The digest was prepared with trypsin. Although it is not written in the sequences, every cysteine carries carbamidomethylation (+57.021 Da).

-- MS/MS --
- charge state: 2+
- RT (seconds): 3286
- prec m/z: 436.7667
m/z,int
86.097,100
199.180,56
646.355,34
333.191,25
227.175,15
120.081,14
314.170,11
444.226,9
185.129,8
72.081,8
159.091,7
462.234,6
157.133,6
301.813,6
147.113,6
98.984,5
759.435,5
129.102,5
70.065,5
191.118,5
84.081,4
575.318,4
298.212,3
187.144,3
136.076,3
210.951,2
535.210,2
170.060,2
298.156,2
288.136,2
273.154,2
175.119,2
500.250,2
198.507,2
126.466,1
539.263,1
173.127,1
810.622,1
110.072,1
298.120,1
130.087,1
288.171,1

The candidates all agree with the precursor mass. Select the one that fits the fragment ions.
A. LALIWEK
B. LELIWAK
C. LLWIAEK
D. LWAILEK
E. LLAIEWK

LLAIEWK, labeled E. Count the b and y ions that match: 6 for A, 2 for B, 4 for C, 2 for D and 8 for E.

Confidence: 99%
Fragment assignments: y1 at 147.113 | y2 at 333.191 | y3 at 462.234 | y4 at 575.318 | y5 at 646.355 | y6 at 759.435 | b2 at 227.175 | b3 at 298.212 | y1-H2O at 129.102 | y1-NH3 at 130.087 | y3-H2O at 444.226 | a2 at 199.180 | int. LA-CO at 157.133 | int. LA at 185.129 | int. AIE at 314.170 | int. AIEW at 500.250 | imm K-NH3 at 84.081 | imm L/I at 86.097 | imm W at 159.091